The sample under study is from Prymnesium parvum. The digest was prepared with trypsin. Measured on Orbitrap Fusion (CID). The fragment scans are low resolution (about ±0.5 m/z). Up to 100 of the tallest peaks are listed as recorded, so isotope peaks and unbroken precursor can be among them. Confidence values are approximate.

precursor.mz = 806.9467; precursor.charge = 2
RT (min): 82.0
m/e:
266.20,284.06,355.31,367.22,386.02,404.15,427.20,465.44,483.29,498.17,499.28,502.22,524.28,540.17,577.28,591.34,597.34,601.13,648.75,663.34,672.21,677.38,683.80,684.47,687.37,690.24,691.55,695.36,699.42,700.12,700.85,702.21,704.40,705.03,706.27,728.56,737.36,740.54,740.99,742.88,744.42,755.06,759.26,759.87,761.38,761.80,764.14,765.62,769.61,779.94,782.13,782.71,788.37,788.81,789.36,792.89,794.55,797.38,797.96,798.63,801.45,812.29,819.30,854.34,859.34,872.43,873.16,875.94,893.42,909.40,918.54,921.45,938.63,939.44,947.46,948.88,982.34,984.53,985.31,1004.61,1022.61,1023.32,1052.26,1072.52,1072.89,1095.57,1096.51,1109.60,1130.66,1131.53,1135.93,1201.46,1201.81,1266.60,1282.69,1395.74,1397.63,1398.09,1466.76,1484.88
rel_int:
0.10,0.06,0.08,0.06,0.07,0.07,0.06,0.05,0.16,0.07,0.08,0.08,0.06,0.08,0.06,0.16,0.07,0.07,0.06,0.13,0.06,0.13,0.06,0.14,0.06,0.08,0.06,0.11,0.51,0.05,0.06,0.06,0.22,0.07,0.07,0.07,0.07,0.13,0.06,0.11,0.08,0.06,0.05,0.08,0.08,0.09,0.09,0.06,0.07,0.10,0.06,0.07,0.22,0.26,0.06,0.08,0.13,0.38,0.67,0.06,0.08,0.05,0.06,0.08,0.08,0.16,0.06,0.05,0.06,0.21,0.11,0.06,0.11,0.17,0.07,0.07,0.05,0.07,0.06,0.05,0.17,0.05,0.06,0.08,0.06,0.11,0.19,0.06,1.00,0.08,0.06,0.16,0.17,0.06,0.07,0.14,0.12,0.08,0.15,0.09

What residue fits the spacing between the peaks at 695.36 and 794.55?
They sit 99.19 apart, and that matches valine (V) (residue mass 99.07).

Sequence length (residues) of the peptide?
15 residues in total.

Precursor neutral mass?
Mass (neutral) 1611.879 Da, computed as (m/z − 1.00728) × 2.

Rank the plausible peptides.
KSPVAPDVDLPYLAK [0.99]

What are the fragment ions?
483.29 b5
591.34 y5
677.38 b7-H2O
687.37 y6-NH3
695.36 b7
699.42 y13 2+
704.40 y6
742.88 y14 2+
794.55 b8
797.96 prec-H2O 2+
801.45 y7-H2O
819.30 y7
909.40 b9
918.54 y8
1004.61 b10-H2O
1022.61 b10
1130.66 y10
1131.53 y10 isotope
1201.81 y11
1395.74 b13
1397.63 y13
1466.76 b14
1484.88 y14

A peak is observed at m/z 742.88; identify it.
The peak at m/z 742.88 is y14 2+: the last 14 residues (SPVAPDVDLPYLAK), charge 2+.

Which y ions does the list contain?
y5, y6, y7, y8, y10, y11, y13 and y14.

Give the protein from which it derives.
Cell division cycle protein 48 (AB1Y20_016926, A0AB34ICJ4), residues 636 to 650.

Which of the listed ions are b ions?
b5, b7, b8, b9, b10, b13 and b14.